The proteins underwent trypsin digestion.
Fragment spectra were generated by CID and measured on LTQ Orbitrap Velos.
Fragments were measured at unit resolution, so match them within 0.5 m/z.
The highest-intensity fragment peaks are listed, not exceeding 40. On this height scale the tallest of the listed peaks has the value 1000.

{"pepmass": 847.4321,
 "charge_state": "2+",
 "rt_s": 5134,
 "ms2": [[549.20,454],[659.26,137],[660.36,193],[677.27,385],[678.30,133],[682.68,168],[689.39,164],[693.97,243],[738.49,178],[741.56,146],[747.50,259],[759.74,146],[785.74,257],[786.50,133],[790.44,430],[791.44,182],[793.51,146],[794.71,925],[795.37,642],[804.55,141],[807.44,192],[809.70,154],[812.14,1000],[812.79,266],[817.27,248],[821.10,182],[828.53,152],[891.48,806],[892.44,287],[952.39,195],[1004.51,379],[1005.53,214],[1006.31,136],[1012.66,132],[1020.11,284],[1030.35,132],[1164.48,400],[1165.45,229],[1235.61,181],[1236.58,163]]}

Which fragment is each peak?
| m/z | ion |
|---|---|
| 549.20 | y4 |
| 677.27 | y5 +Q |
| 790.44 | y6 +L |
| 891.48 | y7 +T |
| 1004.51 | y8 +L |
| 1164.48 | y9 +C[+57.0215] |
| 1235.61 | y10 +A |
| 747.50 | y12++ +EE |
| 659.26 | y5-H2O |
| 678.30 | y5 13C |
| 791.44 | y6 13C |
| 892.44 | y7 13C |
| 1005.53 | y8 13C |
| 1165.45 | y9 13C |
| 1236.58 | y10 13C |

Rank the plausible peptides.
SIEEAC[+57.0215]LTLQHLNR[+10.0083]
Probability correct: 99%